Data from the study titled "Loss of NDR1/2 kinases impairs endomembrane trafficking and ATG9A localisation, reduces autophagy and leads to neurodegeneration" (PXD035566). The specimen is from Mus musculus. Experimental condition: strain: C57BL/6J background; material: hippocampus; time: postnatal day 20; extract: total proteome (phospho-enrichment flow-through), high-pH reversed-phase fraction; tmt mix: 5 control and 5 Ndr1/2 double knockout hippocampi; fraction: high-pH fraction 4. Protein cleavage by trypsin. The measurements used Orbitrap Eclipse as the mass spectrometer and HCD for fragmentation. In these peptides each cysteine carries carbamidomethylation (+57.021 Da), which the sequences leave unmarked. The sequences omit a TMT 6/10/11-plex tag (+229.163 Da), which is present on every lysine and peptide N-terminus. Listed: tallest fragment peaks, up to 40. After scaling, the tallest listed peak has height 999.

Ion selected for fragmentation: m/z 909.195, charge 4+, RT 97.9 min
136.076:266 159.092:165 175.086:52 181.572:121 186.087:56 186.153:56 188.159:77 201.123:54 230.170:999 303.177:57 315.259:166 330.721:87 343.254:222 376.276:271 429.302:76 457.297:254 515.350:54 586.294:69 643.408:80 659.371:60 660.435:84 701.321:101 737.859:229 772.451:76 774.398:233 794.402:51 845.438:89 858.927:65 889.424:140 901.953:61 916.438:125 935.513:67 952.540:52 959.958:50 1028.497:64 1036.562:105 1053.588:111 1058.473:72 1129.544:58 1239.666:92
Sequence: LNW[+15.9949]DDRTVNDLEDSYGQQWTYEQRK
Match probability: 0.90
Runners-up: none found
PTMs: oxidation on W3
Cleavages seen: 15 of 24
Protein match: Sodium/potassium-transporting ATPase subunit alpha-3 (Atp1a3, Q6PIC6)
Location: 878-902
Precursor neutral mass: 3632.751 Da
Order not fixed by the main ion series: R6-D10, Y15-Q18, Y21-E22, Q23-R24
Ions assigned: immonium Y at 136.076, immonium W at 159.092, int(GQ) at 186.087, int(TV) at 201.123, intact tag at 230.170, a1 at 315.259, y3(2+) at 330.721, b1 at 343.254, y1 at 376.276, a2 at 429.302, b2 at 457.297, y2-NH3 at 515.350, y3-NH3 at 643.408, b3 at 659.371, y3 at 660.435, b10(2+) at 737.859, y4-NH3 at 772.451, b4 at 774.398, b11(2+) at 794.402, b12(2+) at 858.927, b5 at 889.424, y12(2+) at 901.953, b13(2+) at 916.438, y5-NH3 at 935.513, y5 at 952.540, b14(2+) at 959.958, b6-NH3 at 1028.497, y6-NH3 at 1036.562, y6 at 1053.588, b7-NH3 at 1129.544, y7 at 1239.666